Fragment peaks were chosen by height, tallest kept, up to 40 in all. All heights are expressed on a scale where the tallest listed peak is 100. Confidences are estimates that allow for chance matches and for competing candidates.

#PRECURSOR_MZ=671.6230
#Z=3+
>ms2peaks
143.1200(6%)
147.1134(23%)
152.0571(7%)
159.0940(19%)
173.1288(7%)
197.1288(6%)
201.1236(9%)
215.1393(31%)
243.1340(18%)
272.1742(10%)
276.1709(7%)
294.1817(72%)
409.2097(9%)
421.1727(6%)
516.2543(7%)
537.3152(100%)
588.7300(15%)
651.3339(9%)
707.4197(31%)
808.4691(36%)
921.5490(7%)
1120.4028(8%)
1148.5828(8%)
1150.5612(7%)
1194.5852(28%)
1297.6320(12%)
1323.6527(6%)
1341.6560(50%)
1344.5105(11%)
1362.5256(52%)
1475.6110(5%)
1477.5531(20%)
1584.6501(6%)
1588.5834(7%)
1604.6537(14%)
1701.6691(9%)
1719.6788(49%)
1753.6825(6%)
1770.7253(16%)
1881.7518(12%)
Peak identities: y1 147.1134; y2 294.1817; y3 409.2097; y5 651.3339; y13 1584.6501; y14 1770.7253; b2 243.1340; b9 2+ 588.7300; b11 1362.5256; b12 1475.6110; b13 1604.6537; b14 1719.6788; y2-H2O 276.1709; y15-H2O 1881.7518; b11-H2O 1344.5105; b14-H2O 1701.6691; a2 215.1393; W immonium 159.0940
Peptide matches: {"IEWLESHQDADIEDFK, carrying a calcium ion in place of two protons (+37.947 Da) at an undetermined site": "90%"}
Protein: Endoplasmic reticulum chaperone BiP (Hspa5, P20029)
Position in protein: 603-618
Taxon: Mus musculus
Observed mass: 2011.847 Da

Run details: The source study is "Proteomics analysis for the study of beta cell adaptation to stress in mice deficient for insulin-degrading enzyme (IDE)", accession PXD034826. Sample: Mus musculus. Recorded for this sample: strain: NOD; material: pancreatic islets. Protein digestion was performed with trypsin. What were the spectra measured on? timsTOF. Fragments with a clear isotope pattern were recalculated as singly charged ions.